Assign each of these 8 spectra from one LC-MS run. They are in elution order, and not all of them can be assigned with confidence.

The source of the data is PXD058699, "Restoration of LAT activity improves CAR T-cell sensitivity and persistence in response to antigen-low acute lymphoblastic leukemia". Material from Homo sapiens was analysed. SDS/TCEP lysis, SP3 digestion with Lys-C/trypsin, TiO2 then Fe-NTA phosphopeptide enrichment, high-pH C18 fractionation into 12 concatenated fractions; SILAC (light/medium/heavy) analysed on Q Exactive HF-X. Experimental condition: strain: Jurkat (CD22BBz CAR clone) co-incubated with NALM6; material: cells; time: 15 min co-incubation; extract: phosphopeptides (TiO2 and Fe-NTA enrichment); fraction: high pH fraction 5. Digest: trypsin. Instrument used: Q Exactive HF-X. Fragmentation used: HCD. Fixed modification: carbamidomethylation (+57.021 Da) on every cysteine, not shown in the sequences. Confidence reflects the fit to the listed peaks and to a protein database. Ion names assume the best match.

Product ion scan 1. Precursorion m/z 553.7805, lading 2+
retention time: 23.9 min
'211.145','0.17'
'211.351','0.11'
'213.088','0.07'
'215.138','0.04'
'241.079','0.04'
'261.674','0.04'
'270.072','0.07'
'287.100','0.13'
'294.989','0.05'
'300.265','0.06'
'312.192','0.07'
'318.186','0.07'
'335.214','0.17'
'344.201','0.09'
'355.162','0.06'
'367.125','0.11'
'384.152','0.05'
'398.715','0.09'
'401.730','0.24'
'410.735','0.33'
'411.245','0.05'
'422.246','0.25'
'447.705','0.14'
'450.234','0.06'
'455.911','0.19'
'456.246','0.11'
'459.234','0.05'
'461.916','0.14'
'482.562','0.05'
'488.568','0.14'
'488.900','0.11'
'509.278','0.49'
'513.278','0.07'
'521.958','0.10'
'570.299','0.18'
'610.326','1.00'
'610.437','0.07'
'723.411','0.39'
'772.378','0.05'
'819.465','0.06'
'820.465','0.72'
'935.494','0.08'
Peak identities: 211.145 internal PL | 213.088 internal DP | 215.138 internal LT | 270.072 b3-NH3+ | 287.100 b3+ | 312.192 internal PLT | 318.186 y3-NH3+ | 335.214 y3+ | 367.125 b4-NH3+ | 384.152 b4+ | 401.730 y8-H2O++ | 410.735 y8++ | 422.246 y4+ | 509.278 y5+ | 610.326 y6+ | 723.411 y7+ | 820.465 y8+ | 935.494 y9+
ID: GNDPLTSSPGR[Label:13C(6)] [very strong]

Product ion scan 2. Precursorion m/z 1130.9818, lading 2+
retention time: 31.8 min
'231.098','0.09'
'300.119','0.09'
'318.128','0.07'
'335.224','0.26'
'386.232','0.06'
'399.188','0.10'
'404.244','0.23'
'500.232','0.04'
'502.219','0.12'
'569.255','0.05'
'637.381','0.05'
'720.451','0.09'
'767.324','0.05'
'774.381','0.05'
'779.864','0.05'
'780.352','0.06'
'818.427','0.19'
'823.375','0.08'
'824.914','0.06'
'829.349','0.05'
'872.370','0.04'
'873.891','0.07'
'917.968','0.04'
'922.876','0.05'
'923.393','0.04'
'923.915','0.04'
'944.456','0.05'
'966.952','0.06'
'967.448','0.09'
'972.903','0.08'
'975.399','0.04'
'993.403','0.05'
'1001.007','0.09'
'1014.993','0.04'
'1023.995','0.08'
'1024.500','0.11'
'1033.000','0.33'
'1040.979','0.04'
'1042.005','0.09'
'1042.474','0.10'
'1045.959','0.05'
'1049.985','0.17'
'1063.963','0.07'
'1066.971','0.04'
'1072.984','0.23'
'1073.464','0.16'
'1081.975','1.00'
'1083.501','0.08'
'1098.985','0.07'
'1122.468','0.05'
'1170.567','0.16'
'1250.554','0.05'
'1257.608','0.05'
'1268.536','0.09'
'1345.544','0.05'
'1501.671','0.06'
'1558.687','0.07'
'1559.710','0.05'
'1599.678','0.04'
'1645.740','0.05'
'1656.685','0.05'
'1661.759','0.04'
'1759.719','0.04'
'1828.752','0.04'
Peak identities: 231.098 b2+ | 300.119 b3-H2O+ | 318.128 b3+ | 335.224 y3+ | 399.188 b4-H2O+ | 404.244 y4-H3PO4+ | 500.232 b5-H2O+ | 502.219 y4+ | 720.451 y7-H3PO4+ | 779.864 y15-H3PO4++ | 818.427 y7+ | 823.375 y16-H3PO4++ | 872.370 y16++ | 873.891 y17-H3PO4++ | 922.876 y17++ | 944.456 y9-H3PO4+ | 966.952 y19-H3PO4++ | 967.448 y19-H3PO4++ iso1 | 975.399 b10-H2O+ | 993.403 b10+ | 1081.975 p-H3PO4++ | 1098.985 p-CH4SO++ | 1122.468 p-NH3++ | 1170.567 y11-H3PO4+ | 1250.554 y11-H2O+ | 1257.608 y12-H3PO4+ | 1268.536 y11+ | 1345.544 b14-H3PO4+ | 1501.671 y14-H3PO4+ | 1558.687 y15-H3PO4+ | 1599.678 y14+ | 1645.740 y16-H3PO4+ | 1656.685 y15+ | 1661.759 b17-H3PO4+ | 1759.719 b17+ | 1828.752 b18-H3PO4+
ID: TESVTSGPM[Oxidation]SPEGS[Phospho]PSK[Label:2H(4)]S[Phospho]PSK[Label:2H(4)] [very strong]

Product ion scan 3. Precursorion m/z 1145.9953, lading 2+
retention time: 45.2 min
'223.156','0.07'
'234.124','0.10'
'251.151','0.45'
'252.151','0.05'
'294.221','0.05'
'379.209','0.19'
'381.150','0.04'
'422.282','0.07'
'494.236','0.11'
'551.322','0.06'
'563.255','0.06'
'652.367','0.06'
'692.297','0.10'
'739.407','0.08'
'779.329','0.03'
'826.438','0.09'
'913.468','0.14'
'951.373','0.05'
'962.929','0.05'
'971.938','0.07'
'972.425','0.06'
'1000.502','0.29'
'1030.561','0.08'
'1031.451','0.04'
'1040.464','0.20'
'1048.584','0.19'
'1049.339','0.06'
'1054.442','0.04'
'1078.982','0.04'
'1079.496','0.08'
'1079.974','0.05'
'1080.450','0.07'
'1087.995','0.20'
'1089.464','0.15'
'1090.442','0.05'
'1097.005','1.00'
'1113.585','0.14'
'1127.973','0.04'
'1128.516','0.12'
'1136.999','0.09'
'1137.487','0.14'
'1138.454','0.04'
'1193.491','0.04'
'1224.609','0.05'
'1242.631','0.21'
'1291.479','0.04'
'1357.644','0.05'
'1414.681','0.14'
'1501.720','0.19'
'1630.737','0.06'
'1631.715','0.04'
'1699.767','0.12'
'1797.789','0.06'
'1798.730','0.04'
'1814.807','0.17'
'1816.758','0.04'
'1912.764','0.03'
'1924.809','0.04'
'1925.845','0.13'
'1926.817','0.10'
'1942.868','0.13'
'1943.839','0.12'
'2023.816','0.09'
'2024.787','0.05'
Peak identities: 223.156 a2+ | 251.151 b2+ | 294.221 y2+ | 379.209 b3+ | 381.150 internal HQD | 422.282 y3+ | 494.236 b4+ | 551.322 y4+ | 563.255 b5-H3PO4+ | 652.367 y5+ | 692.297 b6-H3PO4+ | 739.407 y6+ | 779.329 b7-H3PO4+ | 826.438 y7+ | 913.468 y8+ | 951.373 b9-H3PO4+ | 971.938 y18-H3PO4++ | 1000.502 y9+ | 1040.464 y19-H3PO4++ | 1049.339 b9+ | 1080.450 y19-H2O++ | 1089.464 y19++ | 1097.005 p-H3PO4++ | 1113.585 y10+ | 1136.999 p-H2O++ | 1137.487 p-NH3++ | 1193.491 b11-H3PO4+ | 1224.609 y11-H2O+ | 1242.631 y11+ | 1291.479 b11+ | 1357.644 y12+ | 1414.681 y13+ | 1501.720 y14+ | 1630.737 y15+ | 1699.767 y16-H3PO4+ | 1814.807 y17-H3PO4+ | 1912.764 y17+ | 1942.868 y18-H3PO4+ | 2023.816 y18-NH3+
ID: IHQDS[Phospho]ESGDELSSSSTEQIR[Label:13C(6)] [very strong]

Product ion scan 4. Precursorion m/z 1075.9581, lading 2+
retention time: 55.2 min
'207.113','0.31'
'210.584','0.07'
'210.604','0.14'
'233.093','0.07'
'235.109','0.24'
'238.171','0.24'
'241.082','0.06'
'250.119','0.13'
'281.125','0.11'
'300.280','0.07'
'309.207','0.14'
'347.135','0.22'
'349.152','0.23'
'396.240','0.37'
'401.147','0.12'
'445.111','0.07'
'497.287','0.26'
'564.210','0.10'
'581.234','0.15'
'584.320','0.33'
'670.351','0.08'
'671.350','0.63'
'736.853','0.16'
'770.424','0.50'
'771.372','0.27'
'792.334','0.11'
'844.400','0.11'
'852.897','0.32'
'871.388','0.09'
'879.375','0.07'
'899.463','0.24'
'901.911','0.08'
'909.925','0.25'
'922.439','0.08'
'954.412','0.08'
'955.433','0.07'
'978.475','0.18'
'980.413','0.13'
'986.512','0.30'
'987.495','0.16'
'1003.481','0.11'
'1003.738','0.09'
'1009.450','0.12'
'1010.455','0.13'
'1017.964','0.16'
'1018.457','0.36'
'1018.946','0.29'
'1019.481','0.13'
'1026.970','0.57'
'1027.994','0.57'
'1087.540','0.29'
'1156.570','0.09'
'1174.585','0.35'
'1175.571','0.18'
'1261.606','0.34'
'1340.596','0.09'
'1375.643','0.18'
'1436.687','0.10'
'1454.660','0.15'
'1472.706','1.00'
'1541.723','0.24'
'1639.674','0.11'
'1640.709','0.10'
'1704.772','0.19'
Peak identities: 207.113 a2+ | 235.109 b2+ | 238.171 y2+ | 309.207 y3+ | 349.152 b3+ | 396.240 y4+ | 445.111 internal NYS[Phospho] | 497.287 y5+ | 581.234 b5-H3PO4+ | 584.320 y6+ | 671.350 y7+ | 736.853 y15++ | 770.424 y8+ | 771.372 y16-H3PO4++ | 792.334 b7-H3PO4+ | 852.897 y17-H3PO4++ | 879.375 b8-H3PO4+ | 899.463 y9+ | 909.925 y18-H3PO4++ | 1026.970 p-H3PO4++ | 1087.540 y11+ | 1156.570 y12-H2O+ | 1174.585 y12+ | 1261.606 y13+ | 1375.643 y14+ | 1472.706 y15+ | 1541.723 y16-H3PO4+ | 1704.772 y17-H3PO4+
ID: SFNYS[Phospho]PNSSTSEVSSTSASK[Label:2H(4)] [very strong]

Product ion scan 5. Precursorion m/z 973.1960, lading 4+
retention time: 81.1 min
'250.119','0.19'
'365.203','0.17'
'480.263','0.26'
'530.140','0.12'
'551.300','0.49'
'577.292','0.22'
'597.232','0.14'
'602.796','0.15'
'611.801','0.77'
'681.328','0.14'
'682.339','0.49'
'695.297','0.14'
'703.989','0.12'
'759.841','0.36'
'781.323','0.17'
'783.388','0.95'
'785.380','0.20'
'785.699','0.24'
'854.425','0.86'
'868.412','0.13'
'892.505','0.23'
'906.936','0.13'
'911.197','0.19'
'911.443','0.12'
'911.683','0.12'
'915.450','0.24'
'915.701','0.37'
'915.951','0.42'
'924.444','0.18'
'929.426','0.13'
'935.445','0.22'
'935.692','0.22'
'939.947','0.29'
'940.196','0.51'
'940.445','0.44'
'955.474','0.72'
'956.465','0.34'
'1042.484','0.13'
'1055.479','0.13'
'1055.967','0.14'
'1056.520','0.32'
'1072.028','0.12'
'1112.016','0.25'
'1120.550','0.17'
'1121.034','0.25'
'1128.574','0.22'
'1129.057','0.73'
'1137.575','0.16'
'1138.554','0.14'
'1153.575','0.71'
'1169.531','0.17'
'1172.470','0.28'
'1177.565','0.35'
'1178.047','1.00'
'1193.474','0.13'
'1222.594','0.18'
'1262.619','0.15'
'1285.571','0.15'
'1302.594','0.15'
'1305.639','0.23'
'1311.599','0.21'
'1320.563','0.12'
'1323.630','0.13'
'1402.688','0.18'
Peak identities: 480.263 y4+ | 530.140 b4-NH3+ | 551.300 y5+ | 577.292 y11++ | 597.232 b11-NH3++ | 611.801 y12-H3PO4++ | 682.339 y6+ | 695.297 b13-NH3++ | 759.841 y14++ | 783.388 y7+ | 854.425 y8+ | 955.474 y9+ | 1056.520 y10+ | 1153.575 y11+ | 1178.047 b22-NH3++ | 1222.594 y12-H3PO4+ | 1320.563 y12+
ID: QHS[Phospho]NPGHAGPFPVVSVHNTTINPTS[Phospho]PTTATMANANR[Label:13C(6)] [weak]; alternatively QHSNPGHAGPFPVVS[Phospho]VHNTTINPTS[Phospho]PTTATMANANR[Label:13C(6)] [very weak]; alternatively QHSNPGHAGPFPVVSVHNTT[Phospho]INPTS[Phospho]PTTATMANANR[Label:13C(6)] [very weak]; alternatively QHSNPGHAGPFPVVSVHNT[Phospho]TINPTS[Phospho]PTTATMANANR[Label:13C(6)] [very weak]

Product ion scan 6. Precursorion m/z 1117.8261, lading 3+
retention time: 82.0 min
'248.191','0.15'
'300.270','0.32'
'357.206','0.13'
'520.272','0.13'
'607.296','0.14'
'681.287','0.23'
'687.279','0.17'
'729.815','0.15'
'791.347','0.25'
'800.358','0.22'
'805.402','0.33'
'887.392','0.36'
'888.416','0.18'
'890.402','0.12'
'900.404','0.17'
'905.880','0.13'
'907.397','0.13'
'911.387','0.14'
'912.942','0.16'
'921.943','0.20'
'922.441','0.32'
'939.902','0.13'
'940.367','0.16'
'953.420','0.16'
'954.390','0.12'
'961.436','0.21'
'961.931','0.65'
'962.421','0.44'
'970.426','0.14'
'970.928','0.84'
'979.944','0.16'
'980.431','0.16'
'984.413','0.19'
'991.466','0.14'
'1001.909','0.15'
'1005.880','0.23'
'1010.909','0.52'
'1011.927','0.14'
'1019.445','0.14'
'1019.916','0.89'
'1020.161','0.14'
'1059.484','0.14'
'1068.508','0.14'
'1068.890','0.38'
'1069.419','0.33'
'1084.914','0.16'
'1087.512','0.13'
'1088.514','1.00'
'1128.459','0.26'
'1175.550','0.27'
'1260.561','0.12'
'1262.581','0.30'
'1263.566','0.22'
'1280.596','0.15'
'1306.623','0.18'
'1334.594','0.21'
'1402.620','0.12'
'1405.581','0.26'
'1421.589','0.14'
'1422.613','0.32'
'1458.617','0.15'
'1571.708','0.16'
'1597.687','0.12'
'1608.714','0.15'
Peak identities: 248.191 y2+ | 687.279 b6+ | 729.815 b14++ | 791.347 y7+ | 800.358 b7+ | 887.392 b8+ | 991.466 y9+ | 1088.514 y10+ | 1175.550 y11+ | 1262.581 y12+ | 1405.581 y13-NH3+ | 1422.613 y13+ | 1458.617 b14+ | 1571.708 b15+ | 1608.714 y15+
ID: DM[Oxidation]SSLHISPNSDTGLGDSVCSSPSISSTTS[Phospho]PK[Label:2H(4)] [weak]; alternatively DM[Oxidation]SSLHISPNSDTGLGDSVCSSPSISS[Phospho]TTSPK[Label:2H(4)] [very weak]; alternatively DM[Oxidation]SSLHISPNSDTGLGDSVCSSPSISST[Phospho]TSPK[Label:2H(4)] [very weak]; alternatively DM[Oxidation]SSLHISPNSDTGLGDSVCSSPSIS[Phospho]STTSPK[Label:2H(4)] [very weak]

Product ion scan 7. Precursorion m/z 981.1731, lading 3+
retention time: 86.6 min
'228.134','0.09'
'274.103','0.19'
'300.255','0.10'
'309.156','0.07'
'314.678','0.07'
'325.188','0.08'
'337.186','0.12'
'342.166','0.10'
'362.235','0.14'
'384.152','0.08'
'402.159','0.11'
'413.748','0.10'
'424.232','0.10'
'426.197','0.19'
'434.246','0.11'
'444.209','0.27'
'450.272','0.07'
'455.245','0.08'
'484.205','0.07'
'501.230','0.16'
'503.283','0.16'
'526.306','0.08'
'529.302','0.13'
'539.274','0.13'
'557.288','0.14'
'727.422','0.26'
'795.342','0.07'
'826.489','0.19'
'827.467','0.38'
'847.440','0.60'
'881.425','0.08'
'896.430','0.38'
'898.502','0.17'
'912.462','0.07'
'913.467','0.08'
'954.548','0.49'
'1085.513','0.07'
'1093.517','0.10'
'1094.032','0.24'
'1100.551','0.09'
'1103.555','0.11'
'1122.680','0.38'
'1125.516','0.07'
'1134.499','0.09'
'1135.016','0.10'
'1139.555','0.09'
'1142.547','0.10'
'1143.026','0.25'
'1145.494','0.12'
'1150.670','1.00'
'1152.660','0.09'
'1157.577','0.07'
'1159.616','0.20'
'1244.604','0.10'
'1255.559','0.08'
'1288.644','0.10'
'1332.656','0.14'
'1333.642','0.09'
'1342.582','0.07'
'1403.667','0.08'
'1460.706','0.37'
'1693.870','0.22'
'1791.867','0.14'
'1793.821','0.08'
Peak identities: 228.134 internal VQ | 274.103 internal SGE | 314.678 b6++ | 325.188 internal VQP | 337.186 internal PPAA | 362.235 y4+ | 413.748 b8++ | 434.246 b4+ | 450.272 internal PPAAL | 526.306 b10++ | 727.422 b7+ | 826.489 b8+ | 847.440 y19-H3PO4++ | 896.430 y19++ | 954.548 b9+ | 1100.551 y12-H3PO4+ | 1122.680 a11+ | 1150.670 b11+ | 1157.577 y24++ | 1244.604 y14-H3PO4+ | 1255.559 y13+ | 1342.582 y14+ | 1693.870 y19-H3PO4+ | 1791.867 y19+
ID: R[Label:13C(6)]AAEPPVVQPVPPAALSGPSGEEGLS[Phospho]PGGK[Label:2H(4)] [moderate]; alternatively R[Label:13C(6)]AAEPPVVQPVPPAALSGPS[Phospho]GEEGLSPGGK[Label:2H(4)] [very weak]

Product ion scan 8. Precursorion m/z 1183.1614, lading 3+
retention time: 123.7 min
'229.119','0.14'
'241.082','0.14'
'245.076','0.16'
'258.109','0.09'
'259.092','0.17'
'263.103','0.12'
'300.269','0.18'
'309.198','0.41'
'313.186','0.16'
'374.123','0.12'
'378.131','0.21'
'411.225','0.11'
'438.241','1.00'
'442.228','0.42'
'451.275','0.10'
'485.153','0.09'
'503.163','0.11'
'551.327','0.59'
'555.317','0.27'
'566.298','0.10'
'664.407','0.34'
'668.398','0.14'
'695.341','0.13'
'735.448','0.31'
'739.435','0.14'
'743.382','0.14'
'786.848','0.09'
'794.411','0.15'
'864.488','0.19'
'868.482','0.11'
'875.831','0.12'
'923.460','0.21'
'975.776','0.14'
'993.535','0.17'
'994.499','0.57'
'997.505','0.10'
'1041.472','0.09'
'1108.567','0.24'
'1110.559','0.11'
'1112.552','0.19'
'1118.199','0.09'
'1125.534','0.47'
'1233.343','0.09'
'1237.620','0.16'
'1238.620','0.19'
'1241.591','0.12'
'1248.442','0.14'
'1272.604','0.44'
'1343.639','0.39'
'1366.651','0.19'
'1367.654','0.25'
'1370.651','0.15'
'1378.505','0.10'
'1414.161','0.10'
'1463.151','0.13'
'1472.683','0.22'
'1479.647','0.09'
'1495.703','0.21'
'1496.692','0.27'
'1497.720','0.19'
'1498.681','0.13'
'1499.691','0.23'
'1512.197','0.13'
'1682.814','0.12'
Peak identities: 411.225 internal PLEA | 451.275 y4+ | 566.298 y5+ | 695.341 y6+ | 743.382 b6-NH3+ | 794.411 y7+ | 875.831 b14++ | 923.460 y8+ | 994.499 y9+ | 1125.534 y10+ | 1272.604 y11+ | 1343.639 y12+ | 1472.683 y13+ | 1682.814 y15+
ID: QQFHSK[Label:2H(4)]PVDS[Phospho]DS[Phospho]DDDPLEAFMAEVEDQAAR[Label:13C(6)] [weak]; alternatively QQFHS[Phospho]K[Label:2H(4)]PVDS[Phospho]DSDDDPLEAFMAEVEDQAAR[Label:13C(6)] [very weak]; alternatively QQFHS[Phospho]K[Label:2H(4)]PVDSDS[Phospho]DDDPLEAFMAEVEDQAAR[Label:13C(6)] [very weak]